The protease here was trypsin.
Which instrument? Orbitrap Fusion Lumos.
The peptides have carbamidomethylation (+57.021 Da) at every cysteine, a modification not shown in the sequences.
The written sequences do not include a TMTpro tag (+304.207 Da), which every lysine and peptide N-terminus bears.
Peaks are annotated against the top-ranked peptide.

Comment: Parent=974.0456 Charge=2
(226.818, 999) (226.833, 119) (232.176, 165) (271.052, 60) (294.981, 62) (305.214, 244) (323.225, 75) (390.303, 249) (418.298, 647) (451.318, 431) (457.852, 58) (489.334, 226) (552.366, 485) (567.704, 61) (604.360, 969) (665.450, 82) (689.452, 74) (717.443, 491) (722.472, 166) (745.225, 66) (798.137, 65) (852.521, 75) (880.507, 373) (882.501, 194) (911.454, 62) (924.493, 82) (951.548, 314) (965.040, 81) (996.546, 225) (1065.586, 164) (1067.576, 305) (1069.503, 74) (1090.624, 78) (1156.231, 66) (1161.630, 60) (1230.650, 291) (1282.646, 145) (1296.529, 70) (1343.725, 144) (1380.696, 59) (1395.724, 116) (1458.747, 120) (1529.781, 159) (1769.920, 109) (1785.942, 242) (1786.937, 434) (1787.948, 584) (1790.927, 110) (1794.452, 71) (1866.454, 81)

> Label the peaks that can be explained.
- whole tag, 305.214
- a1, 390.303
- b1, 418.298
- y1, 451.318
- b2, 489.334
- y2, 552.366
- b3, 604.360
- y3, 665.450
- a4, 689.452
- b4, 717.443
- y4, 722.472
- b5, 880.507
- y5, 882.501
- b6, 951.548
- prec-H2O²⁺, 965.040
- y6, 996.546
- b7, 1065.586
- y7, 1067.576
- y8, 1230.650
- b9, 1282.646
- y9, 1343.725
- b10, 1395.724
- y10, 1458.747
- y11, 1529.781

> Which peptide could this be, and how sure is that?
IADIYANCGITK (99%)